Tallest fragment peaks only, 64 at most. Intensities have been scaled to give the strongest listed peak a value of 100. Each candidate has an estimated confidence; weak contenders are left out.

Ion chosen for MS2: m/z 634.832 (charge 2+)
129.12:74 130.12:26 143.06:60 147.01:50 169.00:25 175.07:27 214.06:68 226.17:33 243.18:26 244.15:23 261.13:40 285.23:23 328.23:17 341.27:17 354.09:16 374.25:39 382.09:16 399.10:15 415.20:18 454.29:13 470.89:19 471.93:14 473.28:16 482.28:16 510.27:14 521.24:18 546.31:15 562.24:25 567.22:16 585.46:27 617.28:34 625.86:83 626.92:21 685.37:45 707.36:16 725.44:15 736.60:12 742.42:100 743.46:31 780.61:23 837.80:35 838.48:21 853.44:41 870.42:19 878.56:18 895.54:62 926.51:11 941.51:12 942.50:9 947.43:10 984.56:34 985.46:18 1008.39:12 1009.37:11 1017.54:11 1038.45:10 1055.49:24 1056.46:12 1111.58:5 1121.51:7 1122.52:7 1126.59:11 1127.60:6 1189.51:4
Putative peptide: AAAANQGPDVLNK
Probability: 99%
Not ruled out: none found
Modifications: none; Theoretical neutral mass: 1267.6521 Da; Protein match: Zona pellucida sperm-binding protein 3 (LOC108703555, A0A8J0U2G9); Residues: 315-327; Protein's organism: Xenopus laevis
Peak labels: [(129.12, "y1-H2O"), (143.06, "b2"), (147.01, "y1"), (214.06, "b3"), (243.18, "y2-H2O"), (261.13, "y2"), (285.23, "b4"), (374.25, "y3"), (382.09, "b5-NH3"), (399.10, "b5"), (473.28, "y4"), (510.27, "b6-NH3"), (567.22, "b7-NH3"), (625.86, "prec-H2O(2+)"), (685.37, "y6"), (742.42, "y7"), (743.46, "y7 13C"), (853.44, "y8-NH3"), (870.42, "y8"), (895.54, "b10"), (984.56, "y9"), (985.46, "y9 13C"), (1008.39, "b11"), (1055.49, "y10"), (1056.46, "y10 13C"), (1122.52, "b12"), (1126.59, "y11"), (1127.60, "y11 13C")]

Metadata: In terms of species, the sample is from Xenopus laevis. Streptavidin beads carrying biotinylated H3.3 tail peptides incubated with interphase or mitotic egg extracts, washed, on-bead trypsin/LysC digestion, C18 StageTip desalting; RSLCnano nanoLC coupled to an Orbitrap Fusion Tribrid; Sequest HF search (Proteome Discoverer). Conditions of this sample: material: egg extract; extract: biotinylated H3.3 N-terminal tail peptide pull-down, streptavidin beads. Protein digestion was performed with trypsin. The spectra were recorded with HCD fragmentation. Fragment tolerance: 0.5 m/z.